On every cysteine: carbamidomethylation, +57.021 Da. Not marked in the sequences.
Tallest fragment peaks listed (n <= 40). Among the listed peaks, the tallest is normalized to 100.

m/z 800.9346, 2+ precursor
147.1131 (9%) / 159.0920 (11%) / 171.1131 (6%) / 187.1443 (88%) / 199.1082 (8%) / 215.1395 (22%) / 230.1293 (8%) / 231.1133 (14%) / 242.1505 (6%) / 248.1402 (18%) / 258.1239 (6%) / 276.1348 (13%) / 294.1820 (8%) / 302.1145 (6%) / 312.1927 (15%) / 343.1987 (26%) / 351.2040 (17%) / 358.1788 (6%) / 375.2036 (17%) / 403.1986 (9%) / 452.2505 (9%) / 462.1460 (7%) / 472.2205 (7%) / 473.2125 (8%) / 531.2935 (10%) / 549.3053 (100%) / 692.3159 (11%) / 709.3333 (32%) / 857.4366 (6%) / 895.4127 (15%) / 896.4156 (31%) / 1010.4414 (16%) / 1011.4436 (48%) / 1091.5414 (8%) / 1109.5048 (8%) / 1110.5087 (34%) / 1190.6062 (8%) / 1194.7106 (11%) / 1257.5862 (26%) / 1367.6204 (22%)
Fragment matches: b3 (312.19), y1 (147.11), b3-H2O (294.18), y10 (1190.61), b2 (199.11), y9 (1091.54), a2 (171.11), y7 (857.44)
Proposed peptide: TPLVVAYYAVDYVK - probable, 90%
PTMs: none; Chemical formula: C78H117N15O21; Precursor error: -0.1 ppm; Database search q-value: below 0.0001; Protein: Protein disulfide-isomerase (g.28161, A0A1B6EMG6); Position in protein: 249-262; Precursor neutral mass: 1599.855 Da; Stretches of unproven order: T1-P2, A6-Y7, Y8-V13
Apparently also in the isolation window: TIQFVDWCPTGFK [z=2] - b2 (215.14), b3 (343.20), y3 (351.20), y4 (452.25), y5 (549.31), y6 (709.33), y7 (895.41), y8 (1010.44), y9 (1109.50)

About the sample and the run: Sample details: organism: Cuerna striata; material: spermatostyles (pooled from several males); extract: SDS-PAGE gel slice, in-gel tryptic digest; fraction: gel slice 2. Peptides were produced with trypsin as the protease. The measurements were made on Orbitrap Fusion Lumos.